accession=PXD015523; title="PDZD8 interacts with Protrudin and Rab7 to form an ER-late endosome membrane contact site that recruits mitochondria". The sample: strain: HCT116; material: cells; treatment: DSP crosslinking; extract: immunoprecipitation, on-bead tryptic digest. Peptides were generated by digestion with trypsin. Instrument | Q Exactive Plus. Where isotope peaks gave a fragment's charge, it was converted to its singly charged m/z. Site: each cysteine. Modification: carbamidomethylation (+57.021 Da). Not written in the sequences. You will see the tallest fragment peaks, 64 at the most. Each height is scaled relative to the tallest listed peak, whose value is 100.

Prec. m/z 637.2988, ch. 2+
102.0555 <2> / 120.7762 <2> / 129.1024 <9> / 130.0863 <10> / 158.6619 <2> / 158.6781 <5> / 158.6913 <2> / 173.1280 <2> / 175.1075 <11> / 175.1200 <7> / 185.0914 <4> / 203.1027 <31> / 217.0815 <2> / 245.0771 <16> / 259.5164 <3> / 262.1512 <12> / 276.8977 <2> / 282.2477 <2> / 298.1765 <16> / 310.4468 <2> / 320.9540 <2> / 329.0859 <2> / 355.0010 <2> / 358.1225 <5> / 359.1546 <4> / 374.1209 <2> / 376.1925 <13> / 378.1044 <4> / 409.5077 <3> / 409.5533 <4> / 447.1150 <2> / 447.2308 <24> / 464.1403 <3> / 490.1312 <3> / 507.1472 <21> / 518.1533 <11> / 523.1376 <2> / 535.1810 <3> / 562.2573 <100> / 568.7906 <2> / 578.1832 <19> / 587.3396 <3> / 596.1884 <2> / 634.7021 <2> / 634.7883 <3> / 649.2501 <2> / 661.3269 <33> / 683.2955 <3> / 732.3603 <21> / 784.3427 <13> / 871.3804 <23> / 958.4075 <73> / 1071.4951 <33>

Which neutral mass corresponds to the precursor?
It comes to 1272.583 Da, via (m/z − 1.00728) × 2.

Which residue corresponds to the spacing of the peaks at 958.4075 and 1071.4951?
The residue mass of leucine or isoleucine (L/I) is 113.0841, which matches the gap of 113.0876.

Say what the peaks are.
[(102.0555, "immonium E"), (175.1075, "a2"), (175.1200, "y1"), (185.0914, "b2-H2O"), (203.1027, "b2"), (298.1765, "b3-H2O"), (683.2955, "y5"), (784.3427, "y6"), (871.3804, "y7"), (958.4075, "y8"), (1071.4951, "y9")]

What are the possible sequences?
TTISSTSEYER 0.99

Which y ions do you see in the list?
y1, y5, y6, y7, y8 and y9.

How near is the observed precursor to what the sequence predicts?
The m/z should be 637.2990 in theory, so the error is -0.3 ppm.

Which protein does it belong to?
Transcription factor TFIIIB component B'' homolog (BDP1, A6H8Y1), residues 1815 to 1825.

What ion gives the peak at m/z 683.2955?
Assignment for m/z 683.2955: y5, i.e. the last 5 residues (SEYER), charge 1+.